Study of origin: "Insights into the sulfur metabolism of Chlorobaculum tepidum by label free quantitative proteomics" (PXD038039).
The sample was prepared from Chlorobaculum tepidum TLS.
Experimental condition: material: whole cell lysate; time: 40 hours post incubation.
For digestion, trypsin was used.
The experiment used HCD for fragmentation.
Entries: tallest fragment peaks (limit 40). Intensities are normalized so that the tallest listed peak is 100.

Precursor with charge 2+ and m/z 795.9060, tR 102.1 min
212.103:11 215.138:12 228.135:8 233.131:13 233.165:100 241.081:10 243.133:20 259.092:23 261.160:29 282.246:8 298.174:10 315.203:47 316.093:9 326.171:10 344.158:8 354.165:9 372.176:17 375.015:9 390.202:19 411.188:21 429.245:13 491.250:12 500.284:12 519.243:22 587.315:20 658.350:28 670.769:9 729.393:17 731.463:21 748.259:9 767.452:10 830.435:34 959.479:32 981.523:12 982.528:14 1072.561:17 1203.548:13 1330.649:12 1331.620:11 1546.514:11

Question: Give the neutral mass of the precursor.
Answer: Computed: 1589.797 Da. Method: (m/z − 1.00728) × 2.

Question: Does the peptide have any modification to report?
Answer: No modifications to list.

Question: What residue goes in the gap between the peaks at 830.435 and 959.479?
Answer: Gap of 129.044 observed, consistent with residue mass 129.043 for glutamate (E).

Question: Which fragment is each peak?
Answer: {"233.165": "a2+", "315.203": "y3+", "830.435": "y9+", "959.479": "y10+", "261.160": "b2+", "658.350": "y7+", "259.092": "EE internal", "519.243": "b4+", "587.315": "y6+", "243.133": "IE internal", "390.202": "b3+", "729.393": "y8+", "1072.561": "y11+", "372.176": "IEE internal", "429.245": "y4+", "1330.649": "y13+", "500.284": "y5+", "215.138": "IE-CO internal", "491.250": "a4+", "212.103": "NP internal", "298.174": "y3-NH3+", "241.081": "EE-H2O internal", "354.165": "IEE-H2O internal", "344.158": "ASAN internal"}

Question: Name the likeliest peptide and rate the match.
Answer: FIEEIETAASANPAK - secure, 99%

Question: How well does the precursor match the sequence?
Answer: Calculated m/z: 795.9041; error: +2.4 ppm.

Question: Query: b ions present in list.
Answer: b2, b3 and b4.

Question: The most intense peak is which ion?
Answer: You are looking at a2+ at m/z 233.165, which corresponds to the first 2 residues (FI), charge 1+, minus CO.

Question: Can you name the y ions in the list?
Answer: y3, y4, y5, y6, y7, y8, y9, y10, y11 and y13.